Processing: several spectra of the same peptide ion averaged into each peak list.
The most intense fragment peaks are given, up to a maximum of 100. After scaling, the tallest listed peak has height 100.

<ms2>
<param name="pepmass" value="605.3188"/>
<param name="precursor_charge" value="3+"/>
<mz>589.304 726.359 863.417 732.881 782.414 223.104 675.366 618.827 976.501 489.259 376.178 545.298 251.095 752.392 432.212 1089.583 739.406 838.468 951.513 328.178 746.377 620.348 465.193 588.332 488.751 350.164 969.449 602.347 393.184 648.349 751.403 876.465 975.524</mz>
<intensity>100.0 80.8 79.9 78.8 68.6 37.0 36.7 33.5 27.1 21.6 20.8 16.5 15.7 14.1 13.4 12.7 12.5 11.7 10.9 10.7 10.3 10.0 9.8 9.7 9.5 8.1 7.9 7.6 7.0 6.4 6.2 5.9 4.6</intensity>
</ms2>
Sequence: SYVDLFLIHHPVSMR
Confidence: 99%
Molecular formula: C84H128N22O21S
Bonds covered: 10 of 14
Ions assigned:
a2: 223.104
b2: 251.095
internal VDL: 328.178
b3: 350.164
internal DLF: 376.178
y3: 393.184
y7²⁺: 432.212
b4: 465.193
y8²⁺: 488.751
internal DLFL: 489.259
y9²⁺: 545.298
y5: 589.304
y10²⁺: 618.827
y11²⁺: 675.366
y6: 726.359
y12²⁺: 732.881
y13²⁺: 782.414
y7: 863.417
b8: 951.513
y8: 976.501
y9: 1089.583

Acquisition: Taxon: Zea mays. Fragmentation type: CID.